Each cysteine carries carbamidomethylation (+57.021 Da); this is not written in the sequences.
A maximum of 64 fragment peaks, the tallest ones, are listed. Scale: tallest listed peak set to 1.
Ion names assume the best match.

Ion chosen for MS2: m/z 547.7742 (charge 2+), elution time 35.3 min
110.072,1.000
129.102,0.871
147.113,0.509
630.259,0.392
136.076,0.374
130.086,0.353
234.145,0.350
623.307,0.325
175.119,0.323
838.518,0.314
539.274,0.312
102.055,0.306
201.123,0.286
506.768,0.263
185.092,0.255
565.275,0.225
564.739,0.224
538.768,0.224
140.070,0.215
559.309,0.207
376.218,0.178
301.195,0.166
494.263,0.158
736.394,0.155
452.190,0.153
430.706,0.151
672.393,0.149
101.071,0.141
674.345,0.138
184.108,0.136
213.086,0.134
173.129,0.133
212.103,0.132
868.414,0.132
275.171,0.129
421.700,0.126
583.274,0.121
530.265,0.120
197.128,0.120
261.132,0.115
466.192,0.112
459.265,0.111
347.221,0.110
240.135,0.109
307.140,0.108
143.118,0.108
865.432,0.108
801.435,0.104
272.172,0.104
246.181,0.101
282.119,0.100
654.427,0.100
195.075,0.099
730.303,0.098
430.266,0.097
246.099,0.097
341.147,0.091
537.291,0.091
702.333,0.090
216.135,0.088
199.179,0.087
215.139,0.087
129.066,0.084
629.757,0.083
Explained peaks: 147.113 y1, 234.145 y2, 494.263 y4, 623.307 y5, 736.394 y6, 865.432 y7, 129.102 y1-H2O, 130.086 y1-NH3, 216.135 y2-H2O, 430.266 y4-CH4SO, 559.309 y5-CH4SO, 672.393 y6-CH4SO, 801.435 y7-CH4SO, 212.103 b2-H2O, 213.086 b2-NH3, 341.147 b3-H2O, 583.274 b5-H2O, 730.303 b6-H2O, 101.071 a1, 538.768 prec-H2O^2, 102.055 imm E
Candidate: QTEIEM(ox)LSK [near certain, 99%]
Theoretical neutral mass: 1093.5325 Da; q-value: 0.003; Precursor neutral mass: 1093.534 Da; Cleavage: one end was not made by the enzyme

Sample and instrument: The sample under study is from Arabidopsis thaliana. Conditions of this sample: material: immunoprecipitated protein; extract: immunoprecipitation, tryptic digest. Digestion of the proteins employed trypsin. MS/MS on Q Exactive HF, fragmentation by HCD.